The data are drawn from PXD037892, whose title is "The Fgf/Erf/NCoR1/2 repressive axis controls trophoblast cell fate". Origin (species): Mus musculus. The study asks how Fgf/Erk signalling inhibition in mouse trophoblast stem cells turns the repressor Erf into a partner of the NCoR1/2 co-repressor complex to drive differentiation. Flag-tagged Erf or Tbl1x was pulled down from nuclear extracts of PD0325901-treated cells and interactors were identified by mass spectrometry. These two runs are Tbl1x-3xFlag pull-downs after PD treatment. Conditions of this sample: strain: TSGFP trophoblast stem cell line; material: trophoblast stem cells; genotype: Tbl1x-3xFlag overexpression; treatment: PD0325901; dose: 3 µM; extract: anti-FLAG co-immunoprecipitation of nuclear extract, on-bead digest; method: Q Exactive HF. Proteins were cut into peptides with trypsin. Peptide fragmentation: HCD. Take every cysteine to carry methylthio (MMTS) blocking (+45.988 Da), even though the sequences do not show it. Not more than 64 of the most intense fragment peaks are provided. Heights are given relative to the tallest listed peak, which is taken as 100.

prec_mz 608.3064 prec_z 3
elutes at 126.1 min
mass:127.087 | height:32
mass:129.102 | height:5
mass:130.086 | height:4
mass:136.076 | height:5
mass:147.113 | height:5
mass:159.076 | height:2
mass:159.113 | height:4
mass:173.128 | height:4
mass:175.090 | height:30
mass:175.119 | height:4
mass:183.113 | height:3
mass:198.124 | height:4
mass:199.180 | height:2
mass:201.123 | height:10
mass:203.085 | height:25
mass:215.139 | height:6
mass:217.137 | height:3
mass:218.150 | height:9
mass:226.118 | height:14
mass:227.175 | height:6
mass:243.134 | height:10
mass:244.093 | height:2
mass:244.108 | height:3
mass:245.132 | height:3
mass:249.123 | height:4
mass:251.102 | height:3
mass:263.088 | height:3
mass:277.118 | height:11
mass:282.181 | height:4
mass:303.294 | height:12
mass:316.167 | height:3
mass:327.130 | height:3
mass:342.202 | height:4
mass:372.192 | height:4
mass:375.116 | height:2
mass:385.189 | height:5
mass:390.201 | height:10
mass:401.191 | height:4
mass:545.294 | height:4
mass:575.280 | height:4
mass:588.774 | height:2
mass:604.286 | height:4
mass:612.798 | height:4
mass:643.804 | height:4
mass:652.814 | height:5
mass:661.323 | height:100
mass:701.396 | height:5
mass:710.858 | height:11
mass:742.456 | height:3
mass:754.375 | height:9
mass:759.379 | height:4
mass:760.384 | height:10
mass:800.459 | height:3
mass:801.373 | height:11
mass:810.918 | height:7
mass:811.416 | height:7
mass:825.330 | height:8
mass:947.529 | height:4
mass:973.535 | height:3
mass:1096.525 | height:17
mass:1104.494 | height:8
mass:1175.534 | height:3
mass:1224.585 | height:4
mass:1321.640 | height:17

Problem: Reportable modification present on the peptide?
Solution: No, none.

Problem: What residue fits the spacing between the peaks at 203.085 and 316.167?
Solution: A difference of 113.082 is observed; it matches leucine or isoleucine (L/I), residue mass 113.084.

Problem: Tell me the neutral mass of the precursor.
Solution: Subtract 1.00728 from the m/z and multiply the result by 3: 1821.897 Da.

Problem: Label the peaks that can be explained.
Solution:
m/z 129.102: y1-H2O
m/z 130.086: y1-NH3
m/z 147.113: y1
m/z 175.090: a2
m/z 198.124: PQ-CO internal
m/z 201.123: y2-NH3
m/z 203.085: b2
m/z 217.137: ML-CO internal
m/z 218.150: y2
m/z 226.118: PQ internal
m/z 245.132: ML internal
m/z 316.167: b3
m/z 375.116: PQC internal
m/z 385.189: b4-H2O
m/z 545.294: y5
m/z 604.286: y10-NH3++
m/z 612.798: y10++
m/z 652.814: y11-NH3++
m/z 661.323: y11++
m/z 701.396: y6
m/z 710.858: y12++
m/z 754.375: y13++
m/z 800.459: y7
m/z 810.918: y14++
m/z 811.416: y14++ M+1
m/z 947.529: y8
m/z 1096.525: y9
m/z 1104.494: b10-H2O
m/z 1224.585: y10
m/z 1321.640: y11

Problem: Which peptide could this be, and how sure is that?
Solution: AMLSVPQCFVRPTEAK (firm, 99%)

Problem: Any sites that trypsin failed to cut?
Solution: Missed sites: 0.